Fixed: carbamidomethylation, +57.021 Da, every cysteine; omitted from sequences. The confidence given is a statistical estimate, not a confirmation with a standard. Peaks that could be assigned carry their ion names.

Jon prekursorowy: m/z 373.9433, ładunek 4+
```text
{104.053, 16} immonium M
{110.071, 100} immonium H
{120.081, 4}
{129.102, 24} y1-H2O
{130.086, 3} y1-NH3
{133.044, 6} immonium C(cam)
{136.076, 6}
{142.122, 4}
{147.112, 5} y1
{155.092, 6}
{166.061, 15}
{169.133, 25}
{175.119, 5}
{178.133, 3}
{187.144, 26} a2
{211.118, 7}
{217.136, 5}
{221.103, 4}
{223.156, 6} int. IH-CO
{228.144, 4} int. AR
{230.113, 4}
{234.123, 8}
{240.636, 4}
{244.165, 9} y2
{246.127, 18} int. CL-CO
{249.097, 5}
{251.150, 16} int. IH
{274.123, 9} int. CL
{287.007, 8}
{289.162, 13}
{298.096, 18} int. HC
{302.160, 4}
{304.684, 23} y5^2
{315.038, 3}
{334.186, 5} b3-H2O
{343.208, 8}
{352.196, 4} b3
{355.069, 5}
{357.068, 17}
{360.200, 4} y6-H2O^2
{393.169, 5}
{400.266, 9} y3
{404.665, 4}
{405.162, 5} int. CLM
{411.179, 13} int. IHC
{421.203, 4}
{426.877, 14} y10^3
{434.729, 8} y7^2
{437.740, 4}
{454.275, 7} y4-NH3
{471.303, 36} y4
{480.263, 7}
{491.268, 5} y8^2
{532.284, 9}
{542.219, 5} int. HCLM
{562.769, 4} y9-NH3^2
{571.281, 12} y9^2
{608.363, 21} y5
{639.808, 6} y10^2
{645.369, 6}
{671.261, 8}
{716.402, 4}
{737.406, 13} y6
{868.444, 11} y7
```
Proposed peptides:
- TIHCLMEHARPK | 0.99
Modifications: only the fixed ones
Formula: C63H105N21O17S2
Theoretical neutral mass: 1491.7439 Da
Precursor mass error: +0.1 ppm
Share of listed intensity explained: 68%
Bond coverage: 10 of 11
Residues whose order the peaks leave open: T1-I2

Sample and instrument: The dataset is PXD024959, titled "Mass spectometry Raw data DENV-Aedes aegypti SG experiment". The study's record names Aedes aegypti and Dengue virus. Enzyme: trypsin.